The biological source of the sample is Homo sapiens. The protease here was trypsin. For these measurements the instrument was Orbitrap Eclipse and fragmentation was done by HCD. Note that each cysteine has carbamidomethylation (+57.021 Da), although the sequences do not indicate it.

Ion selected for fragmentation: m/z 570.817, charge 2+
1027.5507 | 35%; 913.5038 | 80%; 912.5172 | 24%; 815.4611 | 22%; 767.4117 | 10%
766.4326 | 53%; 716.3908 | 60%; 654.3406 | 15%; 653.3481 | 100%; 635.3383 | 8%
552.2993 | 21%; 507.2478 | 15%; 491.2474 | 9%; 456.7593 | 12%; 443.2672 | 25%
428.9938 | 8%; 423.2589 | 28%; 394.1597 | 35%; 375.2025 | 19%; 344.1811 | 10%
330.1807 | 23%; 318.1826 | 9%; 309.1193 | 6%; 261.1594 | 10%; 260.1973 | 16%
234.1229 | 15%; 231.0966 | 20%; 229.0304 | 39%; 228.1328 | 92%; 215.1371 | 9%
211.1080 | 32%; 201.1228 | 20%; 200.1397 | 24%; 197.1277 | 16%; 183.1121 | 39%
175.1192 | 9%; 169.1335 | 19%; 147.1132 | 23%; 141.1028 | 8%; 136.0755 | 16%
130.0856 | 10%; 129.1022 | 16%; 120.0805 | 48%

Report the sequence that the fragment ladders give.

The precursor at m/z 570.817, charge 2+, has a neutral mass of 1139.619 Da.

The y ions, taken from the C-terminus, build up from water plus a proton (19.018):
y1 147.1132: +128.0954 = K
y2 260.1973: +113.0841 = L/I
y3 423.2589: +163.0616 = Y
y4 552.2993: +129.0404 = E
y5 653.3481: +101.0488 = T
y6 766.4326: +113.0845 = L/I
y7 913.5038: +147.0712 = F
y8 1027.5507: +114.0469 = N
Interval from the last y ion to the full peptide (MH+): 113.08 = L/I

b fragments, read from the N-terminus, starting with one proton (1.007):
b2 228.1328: +227.1255 = a gap, perhaps A + R, or L/I + N, or Q + V
b3 375.2025: +147.0697 = F

Spectrum assigned to LNFITEYIK (calc. 1139.623 Da). The masses do not tell L from I, so that choice is not read from the ladders.

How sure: confident
Assigned peaks:
120.0805 F immonium
129.1022 y1-18
130.0856 y1-17
136.0755 Y immonium
147.1132 y1
197.1277 int(IT-18)
200.1397 a2
211.1080 b2-17
215.1371 int(IT)
228.1328 b2
231.0966 int(TE)
260.1973 y2
261.1594 int(FI)
344.1811 int(ITE)
375.2025 b3
394.1597 int(TEY)
423.2589 y3
491.2474 int(FITE)
507.2478 int(ITEY)
552.2993 y4
635.3383 y5-18
653.3481 y5
766.4326 y6
913.5038 y7
1027.5507 y8